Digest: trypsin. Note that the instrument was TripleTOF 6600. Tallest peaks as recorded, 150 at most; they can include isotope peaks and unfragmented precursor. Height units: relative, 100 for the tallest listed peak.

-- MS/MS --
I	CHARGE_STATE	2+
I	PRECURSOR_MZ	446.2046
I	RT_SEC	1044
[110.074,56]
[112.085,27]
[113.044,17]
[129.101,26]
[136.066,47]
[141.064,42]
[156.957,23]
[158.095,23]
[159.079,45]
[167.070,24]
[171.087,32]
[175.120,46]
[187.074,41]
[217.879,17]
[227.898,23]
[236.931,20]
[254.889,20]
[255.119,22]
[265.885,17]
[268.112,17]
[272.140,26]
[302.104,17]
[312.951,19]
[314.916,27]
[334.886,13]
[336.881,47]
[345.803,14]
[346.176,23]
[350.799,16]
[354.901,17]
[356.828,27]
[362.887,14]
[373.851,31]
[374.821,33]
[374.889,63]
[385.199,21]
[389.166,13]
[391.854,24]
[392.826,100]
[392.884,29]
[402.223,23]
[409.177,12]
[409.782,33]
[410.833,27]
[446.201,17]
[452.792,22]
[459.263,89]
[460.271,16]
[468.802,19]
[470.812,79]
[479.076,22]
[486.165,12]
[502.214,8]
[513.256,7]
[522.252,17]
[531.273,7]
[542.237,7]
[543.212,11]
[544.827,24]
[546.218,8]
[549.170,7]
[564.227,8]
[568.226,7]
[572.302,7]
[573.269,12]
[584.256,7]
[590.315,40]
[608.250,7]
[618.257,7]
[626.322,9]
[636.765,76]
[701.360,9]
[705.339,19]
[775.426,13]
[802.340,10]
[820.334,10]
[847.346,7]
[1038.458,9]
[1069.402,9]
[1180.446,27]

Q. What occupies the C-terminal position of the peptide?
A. Arginine (R)

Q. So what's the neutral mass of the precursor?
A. It comes to 890.395 Da, via (m/z − 1.00728) × 2.

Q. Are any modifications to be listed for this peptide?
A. None to report.

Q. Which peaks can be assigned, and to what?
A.
175.120	y_1
459.263	y_4
590.315	y_5
705.339	y_6
187.074	b_2
302.104	b_3
158.095	y_1-NH3
272.140	y_2-NH3
802.340	y_7-H2O
159.079	a_2
460.271	y_4 isotope

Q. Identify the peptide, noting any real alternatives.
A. ADDMGLNR
Posterior probability: 98%